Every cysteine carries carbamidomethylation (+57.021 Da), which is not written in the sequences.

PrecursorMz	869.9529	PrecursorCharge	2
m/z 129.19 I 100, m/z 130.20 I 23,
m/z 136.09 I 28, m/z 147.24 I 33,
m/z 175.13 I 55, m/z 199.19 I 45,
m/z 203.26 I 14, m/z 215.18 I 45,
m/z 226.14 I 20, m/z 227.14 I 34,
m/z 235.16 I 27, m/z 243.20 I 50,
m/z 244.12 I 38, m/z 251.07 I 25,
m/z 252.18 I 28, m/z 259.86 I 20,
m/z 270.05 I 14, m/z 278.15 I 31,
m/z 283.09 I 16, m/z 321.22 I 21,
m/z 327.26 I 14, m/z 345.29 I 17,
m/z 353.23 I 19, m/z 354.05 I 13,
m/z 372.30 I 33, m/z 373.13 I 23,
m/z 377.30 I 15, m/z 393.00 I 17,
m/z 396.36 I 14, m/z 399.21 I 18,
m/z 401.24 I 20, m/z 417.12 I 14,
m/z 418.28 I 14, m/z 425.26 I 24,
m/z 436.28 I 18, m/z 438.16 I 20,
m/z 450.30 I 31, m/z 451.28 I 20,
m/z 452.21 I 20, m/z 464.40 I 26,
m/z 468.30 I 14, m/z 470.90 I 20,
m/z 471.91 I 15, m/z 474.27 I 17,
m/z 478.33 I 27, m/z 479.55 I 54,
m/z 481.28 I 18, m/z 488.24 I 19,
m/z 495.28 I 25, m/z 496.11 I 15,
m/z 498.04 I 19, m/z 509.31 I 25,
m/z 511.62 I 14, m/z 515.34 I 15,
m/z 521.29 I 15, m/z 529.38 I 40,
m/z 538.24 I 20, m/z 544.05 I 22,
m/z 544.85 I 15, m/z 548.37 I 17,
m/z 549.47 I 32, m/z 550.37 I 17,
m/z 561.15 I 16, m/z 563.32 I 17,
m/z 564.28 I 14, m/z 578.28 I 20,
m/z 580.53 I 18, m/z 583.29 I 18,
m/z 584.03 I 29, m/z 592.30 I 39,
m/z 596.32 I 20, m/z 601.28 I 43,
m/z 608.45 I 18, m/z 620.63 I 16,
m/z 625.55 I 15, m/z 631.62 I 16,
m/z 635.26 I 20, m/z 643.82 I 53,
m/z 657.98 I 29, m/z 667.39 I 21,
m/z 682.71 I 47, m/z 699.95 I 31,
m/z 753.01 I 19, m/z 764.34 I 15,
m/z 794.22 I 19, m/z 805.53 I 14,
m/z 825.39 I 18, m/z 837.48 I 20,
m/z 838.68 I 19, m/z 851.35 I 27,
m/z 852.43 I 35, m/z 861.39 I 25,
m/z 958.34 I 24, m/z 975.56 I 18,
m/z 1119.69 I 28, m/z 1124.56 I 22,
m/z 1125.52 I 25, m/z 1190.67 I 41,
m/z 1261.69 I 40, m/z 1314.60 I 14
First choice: IINHAAGSHGVSGIFMK (prob. 99%)
Formula: C77H123N23O21S; Intensity explained: 27%; Cleavages seen: 11 of 16; From protein: Endoplasmic reticulum-Golgi intermediate compartment protein 2 (ERGIC2, Q96RQ1); Protein positions: 278-294; Organism: Homo sapiens; Neutral mass: 1737.891 Da; Stretches of unproven order: G7-S8, H9-V11, S12-G13
Explained peaks: y1-H2O = 129.19; y6 = 682.71; a2 = 199.19; y12 = 1190.67; b11^2 = 529.38; y13 = 1261.69; b2 = 227.14; y1 = 147.24; b5 = 549.47; y2 = 278.15; y14^2 = 699.95; y11 = 1119.69; b4 = 478.33; y3 = 425.26; y4 = 538.24; y9 = 975.56; y13^2 = 631.62; b6 = 620.63; y4-NH3 or a5 = 521.29; b14 = 1314.60

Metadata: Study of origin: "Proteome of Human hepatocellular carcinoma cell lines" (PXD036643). Sample organism: Homo sapiens. Proteomic profiling of nine commonly used hepatocellular carcinoma cell lines, with each cell line's digest fractionated by high-pH reversed-phase chromatography into six fractions and analysed by data-dependent LC-MS/MS. The aim is a proteome overview of the cell lines and a spectral library for DIA quantification. The runs here are the six fractions of one replicate of the HCCLM3 cell line. Conditions of this sample: run type: fraction series; strain: HCCLM3; material: cultured cells; health: hepatocellular carcinoma; medium: DMEM with 10% fetal bovine serum; extract: whole-cell lysate tryptic peptides, high-pH reversed-phase fractionated; fraction: 1. Proteolysis was carried out with trypsin. Acquisition: HCD on Q Exactive HF. Fragments were measured at unit resolution, so match them within 0.5 m/z.